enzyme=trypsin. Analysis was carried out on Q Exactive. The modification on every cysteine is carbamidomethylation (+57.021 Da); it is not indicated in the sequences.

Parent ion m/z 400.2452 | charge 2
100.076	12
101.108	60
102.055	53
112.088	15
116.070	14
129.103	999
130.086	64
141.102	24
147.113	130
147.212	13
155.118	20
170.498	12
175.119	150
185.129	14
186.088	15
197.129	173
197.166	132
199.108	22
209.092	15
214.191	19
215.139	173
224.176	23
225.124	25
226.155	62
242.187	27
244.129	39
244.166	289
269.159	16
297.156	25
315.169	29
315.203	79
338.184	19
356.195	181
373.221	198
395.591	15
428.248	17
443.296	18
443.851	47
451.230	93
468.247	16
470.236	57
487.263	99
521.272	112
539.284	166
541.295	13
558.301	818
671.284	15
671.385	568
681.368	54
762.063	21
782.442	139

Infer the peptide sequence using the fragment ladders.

The precursor m/z of 400.2452 at charge 2+ translates to a neutral mass of 798.476 Da.

y ions in order from the C-terminus, measured from water plus a proton (19.018):
y1 175.119: +156.101 = R
y3 373.221: +198.102 = a gap that fits P + T (order open)
y4 487.263: +114.042 = N
y5 558.301: +71.038 = A
y6 671.385: +113.084 = L/I
The whole peptide (MH+) lies 128.10 above the last y ion, matching K

That gives KLAN[198.102 Da]R; these steps do not settle the rest. Each L may be isoleucine.

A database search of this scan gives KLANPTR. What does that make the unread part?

198.102 = PT (calculated 198.100)
Whole peptide: calculated 798.471 Da, measured 798.476.

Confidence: 0.99
Peaks accounted for: 101.108: a1, 112.088: imm(R-NH3), 175.119: y1, 185.129: int LA, 186.088: int AN, 199.108: int PT, 214.191: a2, 224.176: b2-H2O, 242.187: b2, 356.195: y3-NH3, 373.221: y3, 470.236: y4-NH3, 487.263: y4, 558.301: y5, 671.385: y6